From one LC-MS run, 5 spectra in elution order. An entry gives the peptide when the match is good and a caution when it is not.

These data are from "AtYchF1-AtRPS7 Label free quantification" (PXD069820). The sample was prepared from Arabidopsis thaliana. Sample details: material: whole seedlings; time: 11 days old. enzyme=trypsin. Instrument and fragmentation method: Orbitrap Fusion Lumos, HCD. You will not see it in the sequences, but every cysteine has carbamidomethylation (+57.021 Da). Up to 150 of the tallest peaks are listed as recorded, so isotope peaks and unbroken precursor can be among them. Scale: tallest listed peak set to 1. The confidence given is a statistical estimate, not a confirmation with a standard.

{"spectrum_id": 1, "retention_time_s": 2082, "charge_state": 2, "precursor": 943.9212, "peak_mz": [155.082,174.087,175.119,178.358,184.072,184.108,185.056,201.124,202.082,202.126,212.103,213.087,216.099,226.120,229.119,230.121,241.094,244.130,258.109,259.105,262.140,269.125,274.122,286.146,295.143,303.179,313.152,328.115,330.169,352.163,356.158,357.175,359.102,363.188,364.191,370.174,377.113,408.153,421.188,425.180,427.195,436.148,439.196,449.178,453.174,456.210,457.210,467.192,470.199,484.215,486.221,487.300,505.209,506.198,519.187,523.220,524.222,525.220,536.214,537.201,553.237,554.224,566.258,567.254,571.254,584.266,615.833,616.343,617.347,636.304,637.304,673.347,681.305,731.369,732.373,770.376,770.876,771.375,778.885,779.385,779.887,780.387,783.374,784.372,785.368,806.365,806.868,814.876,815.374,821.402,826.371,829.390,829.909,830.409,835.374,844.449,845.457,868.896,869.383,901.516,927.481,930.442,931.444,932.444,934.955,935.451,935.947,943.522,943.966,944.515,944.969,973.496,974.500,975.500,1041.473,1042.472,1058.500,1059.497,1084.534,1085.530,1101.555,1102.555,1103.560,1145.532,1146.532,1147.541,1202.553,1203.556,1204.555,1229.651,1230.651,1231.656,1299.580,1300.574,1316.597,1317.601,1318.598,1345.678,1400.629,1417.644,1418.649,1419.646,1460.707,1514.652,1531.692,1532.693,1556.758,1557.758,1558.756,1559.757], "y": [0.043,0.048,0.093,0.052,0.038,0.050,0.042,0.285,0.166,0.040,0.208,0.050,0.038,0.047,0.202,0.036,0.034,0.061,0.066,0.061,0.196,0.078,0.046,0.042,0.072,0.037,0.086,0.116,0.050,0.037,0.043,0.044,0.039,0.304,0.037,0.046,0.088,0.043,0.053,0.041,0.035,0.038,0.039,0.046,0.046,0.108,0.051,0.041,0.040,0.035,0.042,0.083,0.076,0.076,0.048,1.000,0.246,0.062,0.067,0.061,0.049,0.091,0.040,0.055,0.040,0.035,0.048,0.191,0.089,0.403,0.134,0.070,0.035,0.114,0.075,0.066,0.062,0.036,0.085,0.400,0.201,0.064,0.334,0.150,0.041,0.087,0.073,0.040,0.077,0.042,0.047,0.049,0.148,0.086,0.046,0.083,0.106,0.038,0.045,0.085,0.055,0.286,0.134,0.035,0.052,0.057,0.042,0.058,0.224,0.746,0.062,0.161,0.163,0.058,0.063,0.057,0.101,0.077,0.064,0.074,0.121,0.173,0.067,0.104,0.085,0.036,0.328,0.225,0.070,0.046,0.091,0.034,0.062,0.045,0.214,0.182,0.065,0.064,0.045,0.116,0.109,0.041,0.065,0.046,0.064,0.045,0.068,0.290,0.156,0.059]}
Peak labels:
ion	m/z
y2	262.140
y3	363.188
y4	523.220
y5	636.304
y6	783.374
y7	930.442
y8	1058.500
y9	1145.532
y10	1202.553
y11	1316.597
y12	1417.644
y13	1531.692
y14 2+	814.876
b2	202.082
b3	259.105
b4	356.158
b5	470.199
b6	571.254
y2-H2O	244.130
y4-H2O	505.209
y8-NH3	1041.473
y11-NH3	1299.580
y12-NH3	1400.629
y13-NH3	1514.652
y14-NH3 2+	806.365
b2-H2O	184.072
b2-NH3	185.056
b3-H2O	241.094
b5-NH3	453.174
b6-H2O	553.237
b6-NH3	554.224
a2	174.087
int GP	155.082
int PN-CO	184.108
int PN	212.103
int NT	216.099
int GPN	269.125
int IC	274.122
int FF	295.143
int PNT	313.152
int CTD-H2O	359.102
int GPNT	370.174
int CTD	377.113
int FIC	421.188
int PNTN	427.195
int PNTNG	484.215
y3 13C	364.191
y4 13C	524.222
y4 13C2	525.220
y5 13C	637.304
y6 13C	784.372
y14-NH3 2+ 13C	806.868
y14 2+ 13C	815.374
y7 13C	931.444
y7 13C2	932.444
y8-NH3 13C	1042.472
y8 13C	1059.497
y9 13C	1146.532
y9 13C2	1147.541
y10 13C	1203.556
y10 13C2	1204.555
y11-NH3 13C	1300.574
y11 13C	1317.601
y11 13C2	1318.598
y12 13C	1418.649
y12 13C2	1419.646
y13 13C	1532.693
Ranking:
* NSGPNTNGSQFFICTDK - secure, 99%
Modified residues: only the fixed ones

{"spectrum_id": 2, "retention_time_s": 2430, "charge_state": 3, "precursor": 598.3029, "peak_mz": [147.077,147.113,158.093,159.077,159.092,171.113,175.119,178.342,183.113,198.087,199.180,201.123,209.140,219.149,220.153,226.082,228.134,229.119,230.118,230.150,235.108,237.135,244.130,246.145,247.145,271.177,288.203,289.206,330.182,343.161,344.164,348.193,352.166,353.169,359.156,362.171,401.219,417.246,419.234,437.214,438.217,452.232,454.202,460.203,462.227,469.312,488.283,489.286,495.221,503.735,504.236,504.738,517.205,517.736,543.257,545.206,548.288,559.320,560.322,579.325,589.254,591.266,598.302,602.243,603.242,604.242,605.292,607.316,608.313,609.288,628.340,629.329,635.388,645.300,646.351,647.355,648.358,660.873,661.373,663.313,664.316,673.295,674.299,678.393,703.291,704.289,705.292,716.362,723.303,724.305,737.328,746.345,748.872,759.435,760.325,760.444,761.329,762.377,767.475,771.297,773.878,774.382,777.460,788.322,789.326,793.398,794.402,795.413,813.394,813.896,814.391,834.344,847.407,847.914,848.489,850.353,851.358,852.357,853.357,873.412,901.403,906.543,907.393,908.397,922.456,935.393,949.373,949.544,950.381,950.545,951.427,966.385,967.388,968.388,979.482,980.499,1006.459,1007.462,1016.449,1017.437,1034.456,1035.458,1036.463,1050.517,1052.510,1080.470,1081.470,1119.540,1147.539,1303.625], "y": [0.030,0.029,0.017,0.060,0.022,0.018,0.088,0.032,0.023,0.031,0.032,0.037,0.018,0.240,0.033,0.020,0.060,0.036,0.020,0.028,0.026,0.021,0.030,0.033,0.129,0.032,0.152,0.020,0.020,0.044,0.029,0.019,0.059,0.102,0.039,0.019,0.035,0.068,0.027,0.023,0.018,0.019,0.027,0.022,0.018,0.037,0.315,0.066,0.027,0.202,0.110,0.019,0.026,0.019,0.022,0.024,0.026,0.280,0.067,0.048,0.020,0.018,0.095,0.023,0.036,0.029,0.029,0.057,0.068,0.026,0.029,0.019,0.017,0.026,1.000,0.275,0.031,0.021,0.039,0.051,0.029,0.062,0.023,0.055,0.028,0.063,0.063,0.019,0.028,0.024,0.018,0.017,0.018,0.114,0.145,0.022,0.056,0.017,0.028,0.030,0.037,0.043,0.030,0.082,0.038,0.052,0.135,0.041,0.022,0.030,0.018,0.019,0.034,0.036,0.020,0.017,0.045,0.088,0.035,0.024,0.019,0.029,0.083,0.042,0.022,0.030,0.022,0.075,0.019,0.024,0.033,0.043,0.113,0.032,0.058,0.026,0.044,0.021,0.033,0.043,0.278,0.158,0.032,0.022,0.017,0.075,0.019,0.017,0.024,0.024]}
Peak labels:
ion	m/z
y1	175.119
y2	288.203
y3	417.246
y4	488.283
y5	559.320
y6	646.351
y7	759.435
y12	1303.625
y13 2+	716.362
y14 2+	773.878
y15 2+	847.407
b2	247.145
b3	362.171
b5	605.292
b9	1034.456
b9 2+	517.736
b10	1147.539
y1-NH3	158.093
y2-NH3	271.177
y6-H2O	628.340
y6-NH3	629.329
b9-H2O	1016.449
b9-NH3	1017.437
a2	219.149
a9	1006.459
a10	1119.540
p 3+	598.302
int SA	159.077
int IS-H2O	183.113
int QN(-17.03)-CO	198.087
int IS	201.123
int QN(-17.03)	226.082
int DK	244.130
int FIS-H2O	330.182
int FIS	348.193
int DKD	359.156
a2 13C	220.153
y2 13C	289.206
y4 13C	489.286
y5 13C	560.322
y6 13C	647.355
y6 13C2	648.358
y7 13C	760.444
y14 2+ 13C	774.382
y15 2+ 13C	847.914
a9 13C	1007.462
b9 13C	1035.458
b9 13C2	1036.463
Ranking:
* VFDKDQN(-17.03)GFISAAELR - uncertain, 40%
* VFDKDQ(-17.03)NGFISAAELR - outside chance, 30%
The doubt is over which residue is modified.

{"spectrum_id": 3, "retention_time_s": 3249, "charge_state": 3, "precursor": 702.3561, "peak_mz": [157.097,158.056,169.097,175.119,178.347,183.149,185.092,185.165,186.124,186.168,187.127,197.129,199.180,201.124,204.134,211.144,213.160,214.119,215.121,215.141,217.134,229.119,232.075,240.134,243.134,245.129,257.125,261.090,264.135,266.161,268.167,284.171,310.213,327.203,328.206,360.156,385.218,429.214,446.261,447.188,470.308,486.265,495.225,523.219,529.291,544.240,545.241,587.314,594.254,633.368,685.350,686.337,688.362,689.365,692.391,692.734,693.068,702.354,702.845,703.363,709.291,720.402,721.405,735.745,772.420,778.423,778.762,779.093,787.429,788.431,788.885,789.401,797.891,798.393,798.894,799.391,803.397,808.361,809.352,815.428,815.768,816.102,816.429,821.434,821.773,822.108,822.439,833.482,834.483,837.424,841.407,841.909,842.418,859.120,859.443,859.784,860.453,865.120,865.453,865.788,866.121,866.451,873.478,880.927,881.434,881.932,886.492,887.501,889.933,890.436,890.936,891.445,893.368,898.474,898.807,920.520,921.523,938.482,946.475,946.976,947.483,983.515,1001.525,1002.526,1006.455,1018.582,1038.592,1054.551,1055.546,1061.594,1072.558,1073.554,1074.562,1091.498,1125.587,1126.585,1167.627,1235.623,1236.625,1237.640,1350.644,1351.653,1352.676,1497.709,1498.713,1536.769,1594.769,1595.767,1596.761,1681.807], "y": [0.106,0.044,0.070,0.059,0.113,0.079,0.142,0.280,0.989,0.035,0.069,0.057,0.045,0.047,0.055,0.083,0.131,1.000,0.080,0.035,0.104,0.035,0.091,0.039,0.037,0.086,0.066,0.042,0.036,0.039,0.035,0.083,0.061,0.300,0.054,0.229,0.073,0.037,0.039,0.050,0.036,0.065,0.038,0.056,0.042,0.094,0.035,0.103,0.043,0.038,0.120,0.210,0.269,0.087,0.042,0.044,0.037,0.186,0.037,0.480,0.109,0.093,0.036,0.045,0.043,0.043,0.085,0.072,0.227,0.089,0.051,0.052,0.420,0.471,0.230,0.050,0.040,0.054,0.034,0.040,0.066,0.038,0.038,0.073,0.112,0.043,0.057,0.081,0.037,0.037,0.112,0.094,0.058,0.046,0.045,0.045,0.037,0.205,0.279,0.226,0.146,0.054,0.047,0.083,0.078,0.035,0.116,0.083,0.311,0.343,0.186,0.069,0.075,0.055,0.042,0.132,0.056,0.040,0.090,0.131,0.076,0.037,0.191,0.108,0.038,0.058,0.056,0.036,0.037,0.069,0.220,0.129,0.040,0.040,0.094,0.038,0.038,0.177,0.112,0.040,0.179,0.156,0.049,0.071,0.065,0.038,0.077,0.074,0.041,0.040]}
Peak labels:
ion	m/z
y2	284.171
y3	385.218
y4	486.265
y5	587.314
y6	688.362
y7	787.429
y8	886.492
y9	1001.525
y10	1072.558
y11	1235.623
y12	1350.644
y13	1497.709
y14	1594.769
y14 2+	797.891
y15	1681.807
y15 2+	841.407
y16 2+	889.933
y17 2+	946.475
b2	214.119
b3	327.203
y2-H2O	266.161
y9-H2O	983.515
y10-H2O	1054.551
y10-NH3	1055.546
y14-H2O 2+	788.885
y16-H2O 2+	880.927
a2	186.124
p 3+	702.354
int PS-CO	157.097
int IP-CO	183.149
int PS	185.092
int VI-CO	185.165
int VT	201.124
int IP	211.144
int VI	213.160
int PF-CO	217.134
int PF	245.129
int VIP	310.213
int PFD	360.156
int PSPF	429.214
int SPFD	447.188
int PFDY	523.219
int PSPFD	544.240
int PFDYA	594.254
int VI-CO 13C	186.168
a2 13C	187.127
b2 13C	215.121
b3 13C	328.206
int PSPFD 13C	545.241
y6 13C	689.365
y7 13C	788.431
y14 2+ 13C	798.393
y14 2+ 13C2	798.894
y14 2+ 13C3	799.391
y15 2+ 13C	841.909
y15 2+ 13C2	842.418
y16-H2O 2+ 13C	881.434
y16-H2O 2+ 13C2	881.932
y8 13C	887.501
y16 2+ 13C	890.436
y16 2+ 13C2	890.936
y16 2+ 13C3	891.445
y17 2+ 13C	946.976
y17 2+ 13C2	947.483
y9 13C	1002.526
y10 13C	1073.554
y10 13C2	1074.562
y11 13C	1236.625
y12 13C	1351.653
y13 13C	1498.713
y14 13C	1595.767
y14 13C2	1596.761
Ranking:
* NVIPSPFDYADVVTTTTHK - secure, 99%
Modified residues: none

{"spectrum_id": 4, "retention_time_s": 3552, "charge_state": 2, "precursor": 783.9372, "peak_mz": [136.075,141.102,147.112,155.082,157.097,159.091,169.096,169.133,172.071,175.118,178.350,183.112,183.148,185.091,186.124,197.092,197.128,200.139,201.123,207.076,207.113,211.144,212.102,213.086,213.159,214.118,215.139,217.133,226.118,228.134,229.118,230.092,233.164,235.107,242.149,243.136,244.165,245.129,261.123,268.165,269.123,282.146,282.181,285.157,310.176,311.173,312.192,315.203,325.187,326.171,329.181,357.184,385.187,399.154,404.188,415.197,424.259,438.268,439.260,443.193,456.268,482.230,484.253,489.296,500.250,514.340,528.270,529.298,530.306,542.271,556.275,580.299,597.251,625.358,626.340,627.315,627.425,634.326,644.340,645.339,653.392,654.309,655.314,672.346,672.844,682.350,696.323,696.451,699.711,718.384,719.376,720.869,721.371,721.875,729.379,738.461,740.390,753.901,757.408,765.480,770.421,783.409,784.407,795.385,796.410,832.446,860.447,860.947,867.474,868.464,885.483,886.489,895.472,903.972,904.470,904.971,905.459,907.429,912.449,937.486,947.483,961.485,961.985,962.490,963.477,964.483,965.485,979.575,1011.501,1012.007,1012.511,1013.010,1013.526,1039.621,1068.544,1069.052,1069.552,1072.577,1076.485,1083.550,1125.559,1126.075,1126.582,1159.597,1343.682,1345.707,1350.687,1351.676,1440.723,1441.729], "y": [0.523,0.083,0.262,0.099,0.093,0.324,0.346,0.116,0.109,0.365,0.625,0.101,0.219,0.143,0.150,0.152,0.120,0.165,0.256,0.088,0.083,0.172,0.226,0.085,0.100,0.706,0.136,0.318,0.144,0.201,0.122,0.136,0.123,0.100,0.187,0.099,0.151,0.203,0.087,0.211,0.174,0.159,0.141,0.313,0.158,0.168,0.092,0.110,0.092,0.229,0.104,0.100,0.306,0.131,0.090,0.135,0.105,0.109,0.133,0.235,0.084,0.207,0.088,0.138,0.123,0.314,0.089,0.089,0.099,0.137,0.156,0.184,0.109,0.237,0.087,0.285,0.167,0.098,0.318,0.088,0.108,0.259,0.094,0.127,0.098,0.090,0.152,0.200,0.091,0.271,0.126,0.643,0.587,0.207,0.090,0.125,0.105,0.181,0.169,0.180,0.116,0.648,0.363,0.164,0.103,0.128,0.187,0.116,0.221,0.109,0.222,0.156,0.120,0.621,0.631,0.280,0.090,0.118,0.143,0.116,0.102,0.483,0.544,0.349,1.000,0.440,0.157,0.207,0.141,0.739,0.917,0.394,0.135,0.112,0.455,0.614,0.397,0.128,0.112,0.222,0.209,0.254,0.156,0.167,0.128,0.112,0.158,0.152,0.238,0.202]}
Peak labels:
ion	m/z
y1	147.112
y2	244.165
y3	315.203
y6	625.358
y7	738.461
y9	979.575
b1	157.097
b2	214.118
b3	311.173
a2	186.124
immonium Y	136.075
Ranking:
* (+43.01)-LGPNYLQLPVNAPK - uncertain, 40%

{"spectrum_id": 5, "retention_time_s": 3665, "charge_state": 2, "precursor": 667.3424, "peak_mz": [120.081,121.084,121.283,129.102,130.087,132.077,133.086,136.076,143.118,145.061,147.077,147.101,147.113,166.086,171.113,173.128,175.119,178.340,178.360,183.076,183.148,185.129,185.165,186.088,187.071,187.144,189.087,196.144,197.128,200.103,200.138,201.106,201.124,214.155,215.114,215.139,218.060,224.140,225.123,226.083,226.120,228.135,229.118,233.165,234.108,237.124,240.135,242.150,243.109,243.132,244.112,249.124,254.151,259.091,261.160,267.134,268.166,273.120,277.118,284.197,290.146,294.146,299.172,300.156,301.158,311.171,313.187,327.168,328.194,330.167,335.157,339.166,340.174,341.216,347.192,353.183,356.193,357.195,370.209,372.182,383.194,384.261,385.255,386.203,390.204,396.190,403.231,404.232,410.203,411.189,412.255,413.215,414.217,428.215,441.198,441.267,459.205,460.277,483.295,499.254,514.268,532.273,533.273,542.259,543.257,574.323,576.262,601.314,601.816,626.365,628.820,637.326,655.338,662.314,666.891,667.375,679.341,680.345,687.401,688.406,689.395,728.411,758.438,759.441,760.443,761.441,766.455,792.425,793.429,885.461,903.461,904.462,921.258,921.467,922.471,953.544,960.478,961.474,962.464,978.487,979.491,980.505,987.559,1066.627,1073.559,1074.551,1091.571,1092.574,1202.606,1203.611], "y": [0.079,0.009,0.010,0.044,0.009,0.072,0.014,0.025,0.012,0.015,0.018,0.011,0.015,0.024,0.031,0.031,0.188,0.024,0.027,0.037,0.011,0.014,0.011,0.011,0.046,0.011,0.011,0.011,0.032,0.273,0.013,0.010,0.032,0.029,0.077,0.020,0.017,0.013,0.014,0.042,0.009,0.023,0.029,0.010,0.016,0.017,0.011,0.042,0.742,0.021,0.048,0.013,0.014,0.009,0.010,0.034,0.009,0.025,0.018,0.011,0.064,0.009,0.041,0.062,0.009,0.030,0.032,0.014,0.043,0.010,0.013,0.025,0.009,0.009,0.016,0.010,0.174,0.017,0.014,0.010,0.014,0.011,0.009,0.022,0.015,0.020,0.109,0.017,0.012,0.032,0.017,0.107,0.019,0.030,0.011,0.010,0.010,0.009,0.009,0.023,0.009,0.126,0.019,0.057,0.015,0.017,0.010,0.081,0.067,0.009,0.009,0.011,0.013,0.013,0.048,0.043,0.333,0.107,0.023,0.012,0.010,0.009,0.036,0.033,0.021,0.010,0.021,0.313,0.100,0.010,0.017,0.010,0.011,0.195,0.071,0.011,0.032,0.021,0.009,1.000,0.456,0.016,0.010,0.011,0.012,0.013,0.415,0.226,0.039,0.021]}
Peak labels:
ion	m/z
y1	175.119
y2	290.146
y3	403.231
y4	532.273
y5	679.341
y5 2+	340.174
y6	792.425
y7	921.467
y8	978.487
y9	1091.571
b2	243.109
b3	356.193
b4	413.215
b5	542.259
b6	655.338
y2-NH3	273.120
y3-NH3	386.203
y5-NH3	662.314
y7-H2O	903.461
y8-H2O	960.478
y9-H2O	1073.559
y9-NH3	1074.551
y10-NH3	1202.606
y10-H2O 2+	601.314
b2-NH3	226.083
b3-NH3	339.166
b4-NH3	396.190
b6-H2O	637.326
a2	215.114
a3	328.194
int LG-CO	143.118
int LG	171.113
int GE	187.071
int LD-CO	201.124
int QL-CO	214.155
int EI-CO	215.139
int EI-H2O	225.123
int LD	229.118
int IF-CO	233.165
int QL	242.150
int EI	243.132
int FE-CO	249.124
int IF	261.160
int FE	277.118
int QLG	299.172
int LGE	300.156
int EIF	390.204
int QLGE	428.215
immonium F	120.081
immonium F 13C	121.084
b2 13C	244.112
int LGE 13C	301.158
b3 13C	357.195
y3 13C	404.232
b4 13C	414.217
y4 13C	533.273
b5 13C	543.257
y10-H2O 2+ 13C	601.816
y5 13C	680.345
y6 13C	793.429
y7-H2O 13C	904.462
y7 13C	922.471
y8-H2O 13C	961.474
y8 13C	979.491
y9 13C	1092.574
y10-NH3 13C	1203.611
Ranking:
* (+43.01)-AQLGEIFELDR - favoured, 80%